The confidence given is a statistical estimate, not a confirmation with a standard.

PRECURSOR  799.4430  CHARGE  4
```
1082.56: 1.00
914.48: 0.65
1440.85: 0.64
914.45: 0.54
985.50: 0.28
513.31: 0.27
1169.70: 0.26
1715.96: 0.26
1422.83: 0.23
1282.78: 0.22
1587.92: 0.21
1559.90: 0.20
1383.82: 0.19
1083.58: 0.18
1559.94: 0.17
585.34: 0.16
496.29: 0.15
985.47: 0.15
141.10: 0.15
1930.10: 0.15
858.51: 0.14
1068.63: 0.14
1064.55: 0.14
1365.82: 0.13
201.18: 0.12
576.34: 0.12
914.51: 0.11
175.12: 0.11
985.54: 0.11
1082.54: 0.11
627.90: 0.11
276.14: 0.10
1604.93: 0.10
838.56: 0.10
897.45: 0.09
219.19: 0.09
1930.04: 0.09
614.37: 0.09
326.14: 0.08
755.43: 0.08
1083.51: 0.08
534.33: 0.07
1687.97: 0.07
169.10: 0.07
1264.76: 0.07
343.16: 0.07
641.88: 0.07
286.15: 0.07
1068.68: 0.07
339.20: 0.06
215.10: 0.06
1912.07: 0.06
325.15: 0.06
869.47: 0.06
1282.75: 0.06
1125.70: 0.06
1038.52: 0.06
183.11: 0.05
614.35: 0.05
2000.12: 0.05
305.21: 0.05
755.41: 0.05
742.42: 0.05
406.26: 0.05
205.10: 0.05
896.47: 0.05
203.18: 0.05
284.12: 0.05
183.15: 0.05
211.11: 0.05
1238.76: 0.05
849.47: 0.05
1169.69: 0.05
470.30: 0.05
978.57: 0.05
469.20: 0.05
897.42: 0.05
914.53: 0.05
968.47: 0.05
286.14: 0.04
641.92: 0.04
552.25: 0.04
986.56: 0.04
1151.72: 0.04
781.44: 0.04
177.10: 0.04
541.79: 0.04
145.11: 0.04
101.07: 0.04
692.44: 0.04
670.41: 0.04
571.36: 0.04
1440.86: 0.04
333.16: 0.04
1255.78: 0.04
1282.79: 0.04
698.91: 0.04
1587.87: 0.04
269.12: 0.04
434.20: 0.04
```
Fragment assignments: 175.12 y1, 286.14 int(VDA), 286.15 y2-NH3, 305.21 intact tag, 333.16 int(GFQ), 339.20 int(PIQ), 343.16 int(QVD), 406.26 b1, 470.30 b3^2, 496.29 y4-NH3, 513.31 y4, 576.34 b5-H2O^2, 614.37 y5, 742.42 y6, 781.44 y7-H2O, 838.56 b2, 858.51 b10^2, 869.47 y16-NH3^2, 896.47 y8-NH3, 1064.55 y10-NH3, 1068.63 b4, 1169.70 b5, 1264.76 b6-H2O, 1282.79 b6, 1365.82 b7-H2O, 1383.82 b7, 1422.83 b8-H2O, 1440.85 b8, 1587.92 b9, 1687.97 a10, 1715.96 b10, 1912.07 b12-H2O, 1930.10 b12
Rank 1: (itraq8)-TK(itraq8)TETITGFQVDAIPANGQTPIQR
Conf.: 0.99
Monoisotopic mass: 3193.7556 Da
Precursor mass error: -4.0 ppm
Intensity explained: 37%
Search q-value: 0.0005
From protein: Fibronectin (FN1, A0ABI7ZUC0)
Location: 1927-1950
Species: Felis catus
Measured neutral mass: 3193.743 Da

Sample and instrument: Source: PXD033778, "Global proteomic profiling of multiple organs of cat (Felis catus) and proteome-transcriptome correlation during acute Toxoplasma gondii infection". Sample species: Felis catus. Digestion was done with trypsin. MS/MS acquired on TripleTOF 5600.